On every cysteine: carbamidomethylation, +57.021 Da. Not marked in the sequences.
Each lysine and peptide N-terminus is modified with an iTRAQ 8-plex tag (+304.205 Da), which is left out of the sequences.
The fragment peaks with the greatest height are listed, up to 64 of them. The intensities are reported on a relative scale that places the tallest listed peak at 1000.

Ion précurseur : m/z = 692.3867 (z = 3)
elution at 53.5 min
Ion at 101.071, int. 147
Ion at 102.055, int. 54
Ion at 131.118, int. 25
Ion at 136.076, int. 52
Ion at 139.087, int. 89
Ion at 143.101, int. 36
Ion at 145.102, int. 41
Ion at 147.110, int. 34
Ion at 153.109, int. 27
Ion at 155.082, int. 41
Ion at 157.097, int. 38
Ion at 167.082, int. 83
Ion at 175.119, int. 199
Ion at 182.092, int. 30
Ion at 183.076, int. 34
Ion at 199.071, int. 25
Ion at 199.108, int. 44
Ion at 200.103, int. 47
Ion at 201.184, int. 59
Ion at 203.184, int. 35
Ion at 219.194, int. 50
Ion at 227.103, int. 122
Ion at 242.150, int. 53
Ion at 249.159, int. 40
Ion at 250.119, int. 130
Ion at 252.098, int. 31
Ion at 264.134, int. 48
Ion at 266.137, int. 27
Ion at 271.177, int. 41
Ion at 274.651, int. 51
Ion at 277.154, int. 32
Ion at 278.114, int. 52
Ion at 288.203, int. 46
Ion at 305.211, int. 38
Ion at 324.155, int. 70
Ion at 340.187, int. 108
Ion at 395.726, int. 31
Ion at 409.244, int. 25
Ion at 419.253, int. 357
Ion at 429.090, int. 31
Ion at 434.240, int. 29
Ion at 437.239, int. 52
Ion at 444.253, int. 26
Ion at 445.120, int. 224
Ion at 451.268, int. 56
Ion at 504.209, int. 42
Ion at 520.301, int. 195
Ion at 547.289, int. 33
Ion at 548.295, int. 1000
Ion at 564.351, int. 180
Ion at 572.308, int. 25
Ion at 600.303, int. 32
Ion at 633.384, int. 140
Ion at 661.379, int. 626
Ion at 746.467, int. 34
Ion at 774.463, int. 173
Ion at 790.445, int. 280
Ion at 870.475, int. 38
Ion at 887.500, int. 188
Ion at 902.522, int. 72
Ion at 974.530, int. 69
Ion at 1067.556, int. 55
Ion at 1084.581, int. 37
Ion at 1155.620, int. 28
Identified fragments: 101.071: imm. Q | 102.055: imm. E | 136.076: imm. Y | 175.119: y1+ | 199.108: int PE-CO | 200.103: int QA | 227.103: int PE | 242.150: int LQ | 249.159: int LY-CO | 271.177: y2-NH3+ | 277.154: int LY | 288.203: y2+ | 305.211: tag ion | 324.155: int PPE | 340.187: int PEL | 395.726: y6++ | 419.253: b1+ | 434.240: y3-NH3+ | 437.239: int PPEL | 444.253: y7++ | 451.268: y3+ | 520.301: a2+ | 548.295: b2+ | 564.351: y4+ | 600.303: int PPELY | 633.384: a3+ | 661.379: b3+ | 746.467: a4+ | 774.463: b4+ | 790.445: y6+ | 870.475: y7-NH3+ | 887.500: y7+ | 902.522: b5+ | 974.530: y8+ | 1155.620: y10-H2O+
Peptide matches:
  NELLQAQSPPELYLR (99%)
Mods: only the fixed ones
Chemical formula: C86[13C]7H151N24[15N]O28
Theoretical neutral mass: 2074.1366 Da
Mass error: +0.8 ppm
Explained intensity: 76%
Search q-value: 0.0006

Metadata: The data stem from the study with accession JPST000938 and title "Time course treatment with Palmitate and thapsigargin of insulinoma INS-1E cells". Sample: Rattus rattus. The sample: material: INS-1E insulinoma cells; strain: INS-1E. Proteins were proteolysed with trypsin. Instrument: LTQ Orbitrap Velos, HCD.